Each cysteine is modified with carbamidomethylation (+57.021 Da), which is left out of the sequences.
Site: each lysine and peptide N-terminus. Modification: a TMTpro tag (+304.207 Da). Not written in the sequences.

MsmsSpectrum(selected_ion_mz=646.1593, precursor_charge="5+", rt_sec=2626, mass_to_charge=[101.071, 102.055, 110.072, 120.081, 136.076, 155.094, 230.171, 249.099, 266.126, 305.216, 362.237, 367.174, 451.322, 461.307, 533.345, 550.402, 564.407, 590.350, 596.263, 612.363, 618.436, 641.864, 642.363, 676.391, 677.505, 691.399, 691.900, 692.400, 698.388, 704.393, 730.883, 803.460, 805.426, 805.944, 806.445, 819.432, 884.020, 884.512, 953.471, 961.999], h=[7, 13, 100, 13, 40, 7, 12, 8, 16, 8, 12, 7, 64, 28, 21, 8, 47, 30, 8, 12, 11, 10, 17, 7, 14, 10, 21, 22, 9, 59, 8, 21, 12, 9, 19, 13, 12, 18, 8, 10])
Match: GVENVYTQHQPFLHETLDHLIK (highly likely, 90%)
Mods: only the fixed ones | Theoretical neutral mass: 3225.7432 Da | Share of listed intensity explained: 63% | Cleavages seen: 8 of 21 | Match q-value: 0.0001 | Protein's organism: Mus musculus | Measured neutral mass: 3225.760 Da | Order not shown by the fragments: Y6-Q10, P11-L20
Fragment ions:
m/z 101.071: imm. Q
m/z 102.055: imm. E
m/z 110.072: imm. H
m/z 120.081: imm. F
m/z 136.076: imm. Y
m/z 266.126: internal-QH
m/z 305.216: cleaved tag
m/z 362.237: b1+
m/z 367.174: internal-TQH
m/z 451.322: y1+
m/z 461.307: b2+
m/z 564.407: y2+
m/z 590.350: b3+
m/z 704.393: b4+
m/z 730.883: b10++
m/z 803.460: b5+
m/z 884.020: y12++

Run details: Source species: Mus musculus. Conditions of this sample: material: medial prefrontal cortex. Cleaved with trypsin. Tandem mass spectra were obtained on Orbitrap Fusion Lumos.